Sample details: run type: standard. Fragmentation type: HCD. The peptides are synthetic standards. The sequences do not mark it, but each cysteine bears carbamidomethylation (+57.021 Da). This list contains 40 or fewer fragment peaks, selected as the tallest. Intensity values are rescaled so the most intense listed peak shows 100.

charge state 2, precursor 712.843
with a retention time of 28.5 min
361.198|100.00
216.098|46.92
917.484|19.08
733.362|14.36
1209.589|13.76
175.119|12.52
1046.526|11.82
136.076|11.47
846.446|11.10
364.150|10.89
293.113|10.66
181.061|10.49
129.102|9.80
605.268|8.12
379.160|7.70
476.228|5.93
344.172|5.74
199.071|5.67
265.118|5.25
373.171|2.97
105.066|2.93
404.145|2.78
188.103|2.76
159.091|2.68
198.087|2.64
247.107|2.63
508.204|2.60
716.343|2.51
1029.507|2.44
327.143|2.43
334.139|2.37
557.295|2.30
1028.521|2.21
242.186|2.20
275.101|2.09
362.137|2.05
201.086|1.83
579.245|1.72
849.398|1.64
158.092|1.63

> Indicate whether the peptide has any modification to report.
Nope.

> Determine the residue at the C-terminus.
R, that is, arginine.

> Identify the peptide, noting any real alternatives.
SQYEALKEDWR
Assignment confidence: 99%

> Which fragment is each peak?
mz,ion
361.198,y2
216.098,b2
917.484,y7
733.362,y5
1209.589,y9
175.119,y1
1046.526,y8
136.076,immonium Y
846.446,y6
364.150,internal YEA
293.113,internal YE
605.268,y4
379.160,b3
476.228,y3
344.172,y2-NH3
199.071,b2-NH3
265.118,internal YE-CO
373.171,internal KED
188.103,a2
159.091,immonium W
198.087,b2-H2O
508.204,b4
1029.507,y8-NH3
1028.521,y8-H2O
242.186,internal LK
275.101,internal YE-H2O
362.137,b3-NH3
201.086,internal EA
579.245,b5
158.092,y1-NH3